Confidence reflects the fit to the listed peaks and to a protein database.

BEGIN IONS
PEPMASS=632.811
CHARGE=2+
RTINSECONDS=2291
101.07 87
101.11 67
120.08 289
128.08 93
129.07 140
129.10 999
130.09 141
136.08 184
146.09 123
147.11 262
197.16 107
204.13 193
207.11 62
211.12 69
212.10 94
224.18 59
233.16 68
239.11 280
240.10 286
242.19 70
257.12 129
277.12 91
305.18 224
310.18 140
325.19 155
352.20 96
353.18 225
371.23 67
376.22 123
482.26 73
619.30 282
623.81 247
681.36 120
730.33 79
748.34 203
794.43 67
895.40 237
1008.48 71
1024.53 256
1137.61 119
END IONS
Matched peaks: 147.11 y1 +K, 204.13 y2 +G, 305.18 y3 +T, 376.22 y4 +A, 619.30 y7 +GGE, 748.34 y8 +E, 257.12 b2 +QQ, 129.10 y1-H2O, 130.09 y1-NH3, 730.33 y8-H2O, 239.11 b2-H2O, 240.10 b2-NH3, 352.20 b3-H2O, 353.18 b3-NH3, 101.07 a1, 623.81 precursor-H2O++, 277.12 FE internal, 101.11 K immonium, 120.08 F immonium
Hits:
1. QQIFEGGEATGK 0.99
Modified residues: none | Chemical formula: C54H85N15O20 | Matched intensity: 64% | Cleavages seen: 7 of 11 | Measured neutral mass: 1263.607 Da
Likely co-fragmented peptide: KLETIAQTAYK (2+), giving 242.19 b2, 310.18 y2, 371.23 b3, 482.26 y4, 681.36 y6, 1024.53 y9, 1137.61 y10

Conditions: Digestion of the proteins employed trypsin. Acquired on Q Exactive with HCD.